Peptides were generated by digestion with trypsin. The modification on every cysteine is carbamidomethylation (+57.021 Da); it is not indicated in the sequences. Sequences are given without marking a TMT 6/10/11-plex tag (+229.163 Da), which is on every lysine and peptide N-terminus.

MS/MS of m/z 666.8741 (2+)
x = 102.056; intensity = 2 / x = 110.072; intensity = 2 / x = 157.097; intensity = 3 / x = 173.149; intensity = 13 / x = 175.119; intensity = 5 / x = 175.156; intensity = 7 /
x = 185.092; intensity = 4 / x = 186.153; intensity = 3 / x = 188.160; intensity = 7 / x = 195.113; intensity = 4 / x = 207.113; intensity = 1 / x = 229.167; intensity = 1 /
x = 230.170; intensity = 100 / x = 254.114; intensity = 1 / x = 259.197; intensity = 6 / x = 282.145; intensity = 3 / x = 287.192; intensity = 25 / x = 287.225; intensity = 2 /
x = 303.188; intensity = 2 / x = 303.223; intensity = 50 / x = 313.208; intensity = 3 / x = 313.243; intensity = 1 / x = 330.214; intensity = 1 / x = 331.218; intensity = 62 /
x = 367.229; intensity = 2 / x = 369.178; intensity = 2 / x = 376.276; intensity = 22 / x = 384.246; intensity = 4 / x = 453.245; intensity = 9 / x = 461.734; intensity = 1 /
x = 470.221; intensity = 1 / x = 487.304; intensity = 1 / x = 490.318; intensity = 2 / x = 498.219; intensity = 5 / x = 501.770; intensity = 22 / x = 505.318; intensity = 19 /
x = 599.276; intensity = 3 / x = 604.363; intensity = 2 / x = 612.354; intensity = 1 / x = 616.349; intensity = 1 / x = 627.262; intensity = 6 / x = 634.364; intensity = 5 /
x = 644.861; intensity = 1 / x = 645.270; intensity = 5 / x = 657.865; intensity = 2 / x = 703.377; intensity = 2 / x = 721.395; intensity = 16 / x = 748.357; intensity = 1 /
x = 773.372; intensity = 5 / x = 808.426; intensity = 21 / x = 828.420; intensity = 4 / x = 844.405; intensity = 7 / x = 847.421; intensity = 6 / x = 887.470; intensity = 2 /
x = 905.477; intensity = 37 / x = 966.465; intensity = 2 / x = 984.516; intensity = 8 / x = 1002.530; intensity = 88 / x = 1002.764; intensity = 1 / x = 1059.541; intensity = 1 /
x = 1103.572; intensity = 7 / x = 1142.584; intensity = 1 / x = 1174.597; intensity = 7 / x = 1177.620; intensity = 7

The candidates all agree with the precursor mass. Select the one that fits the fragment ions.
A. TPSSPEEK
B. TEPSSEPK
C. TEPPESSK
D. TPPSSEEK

Candidate D.

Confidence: very strong
Interpreted peaks:
102.056 imm(E)
157.097 internal PS-CO
185.092 internal PS
195.113 internal PP
230.170 tag ion
282.145 internal PPS
303.223 a1
331.218 b1
369.178 internal PPSS
376.276 y1
453.245 y6++
487.304 y2-H2O
498.219 internal PPSSE
501.770 y7++
505.318 y2
612.354 b4
616.349 y3-H2O
627.262 internal PPSSEE
634.364 y3
657.865 precursor-H2O++
703.377 y4-H2O
721.395 y4
808.426 y5
887.470 y6-H2O
905.477 y6
984.516 y7-H2O
1002.530 y7